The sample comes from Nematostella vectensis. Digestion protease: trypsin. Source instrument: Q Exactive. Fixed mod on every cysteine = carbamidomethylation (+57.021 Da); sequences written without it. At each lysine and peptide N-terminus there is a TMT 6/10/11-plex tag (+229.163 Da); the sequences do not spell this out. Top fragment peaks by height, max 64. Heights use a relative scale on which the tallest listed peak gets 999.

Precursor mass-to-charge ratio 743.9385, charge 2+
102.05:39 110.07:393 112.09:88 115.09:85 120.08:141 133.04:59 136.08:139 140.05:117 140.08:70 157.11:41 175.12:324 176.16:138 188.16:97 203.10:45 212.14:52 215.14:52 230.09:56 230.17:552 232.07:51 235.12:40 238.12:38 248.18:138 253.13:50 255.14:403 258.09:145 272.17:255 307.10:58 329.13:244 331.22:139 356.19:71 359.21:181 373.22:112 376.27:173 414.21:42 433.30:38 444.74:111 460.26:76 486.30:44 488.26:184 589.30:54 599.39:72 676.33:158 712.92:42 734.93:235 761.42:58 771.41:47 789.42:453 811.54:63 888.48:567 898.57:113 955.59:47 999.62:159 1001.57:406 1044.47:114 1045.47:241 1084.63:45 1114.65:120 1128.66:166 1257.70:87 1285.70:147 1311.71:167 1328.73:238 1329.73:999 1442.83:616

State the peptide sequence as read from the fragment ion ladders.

At charge 2+, a precursor m/z of 743.9385 gives a neutral mass of 1485.862 Da.

Start at 19.018 (water plus a proton) and follow the y series from the C-terminus:
y1 175.12: +156.10 = R
y2 272.17: +97.05 = P
y3 373.22: +101.05 = T
y4 486.30: +113.08 = L/I
y5 599.39: +113.09 = L/I
y7 811.54: +212.15 = maybe L/I + V; order not shown
y8 898.57: +87.03 = S
y9 999.62: +101.05 = T
y10 1128.66: +129.04 = E
MH+ minus the last y ion: 358.21 = E with the terminal +229.16

Reading the b ions from the N-terminus, with a proton (1.007) as the start:
b1 359.21: +358.20 = E with the terminal +229.16
b2 488.26: +129.05 = E
b3 589.30: +101.04 = T
b4 676.33: +87.03 = S
b5 789.42: +113.09 = L/I
b6 888.48: +99.06 = V
b7 1001.57: +113.09 = L/I
b8 1114.65: +113.08 = L/I
Last b ion to whole peptide (MH+, less water): 354.21 = a gap, left open

The matched sequence, EETSLVLLTPR, has a theoretical mass of 1485.861 Da. These steps cannot tell L from I.

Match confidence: 99%
Interpreted peaks:
Imm-E	102.05
Imm-R-NH3	112.09
y1-H2O	157.11
y1	175.12
int LT	215.14
tag ion	230.17
y2-NH3	255.14
y2	272.17
a1	331.22
y3-NH3	356.19
b1	359.21
y3	373.22
a2	460.26
y4	486.30
b2	488.26
b3	589.30
y5	599.39
b4	676.33
precursor-H2O²⁺	734.93
a5	761.42
b5-H2O	771.41
b5	789.42
y7	811.54
b6	888.48
y8	898.57
y9	999.62
b7	1001.57
b8	1114.65
y10	1128.66